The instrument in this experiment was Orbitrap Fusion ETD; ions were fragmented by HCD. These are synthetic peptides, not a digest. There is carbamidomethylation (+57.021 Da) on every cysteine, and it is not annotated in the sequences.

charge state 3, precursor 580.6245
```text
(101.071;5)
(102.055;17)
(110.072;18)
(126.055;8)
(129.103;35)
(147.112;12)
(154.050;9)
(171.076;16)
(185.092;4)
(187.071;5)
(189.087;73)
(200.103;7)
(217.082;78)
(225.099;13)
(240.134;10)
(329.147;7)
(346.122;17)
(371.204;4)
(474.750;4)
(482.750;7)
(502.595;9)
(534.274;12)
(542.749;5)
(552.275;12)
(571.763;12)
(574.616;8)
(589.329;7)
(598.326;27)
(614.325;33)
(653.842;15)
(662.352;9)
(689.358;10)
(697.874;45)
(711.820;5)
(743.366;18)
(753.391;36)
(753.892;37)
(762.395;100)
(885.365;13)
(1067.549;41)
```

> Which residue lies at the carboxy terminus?
That is lysine (K).

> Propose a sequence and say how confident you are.
SEEAQKPNLEGSVSHK
Estimated probability: 99%
Next best: n/a

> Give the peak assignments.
{"101.071": "imm. Q", "102.055": "imm. E", "110.072": "imm. H", "129.103": "y1-H2O", "147.112": "y1", "187.071": "int(EG)", "189.087": "a2", "200.103": "int(AQ)", "217.082": "b2", "225.099": "int(SH)", "329.147": "int(EAQ)", "346.122": "b3", "371.204": "y3", "534.274": "y10++", "574.616": "p-H2O+++", "598.326": "y11++", "614.325": "y6", "653.842": "y12-NH3++", "662.352": "y12++", "689.358": "y13-NH3++", "697.874": "y13++", "743.366": "y7", "753.391": "y14-H2O++", "753.892": "y14-H2O++ M+1", "762.395": "y14++", "1067.549": "y10"}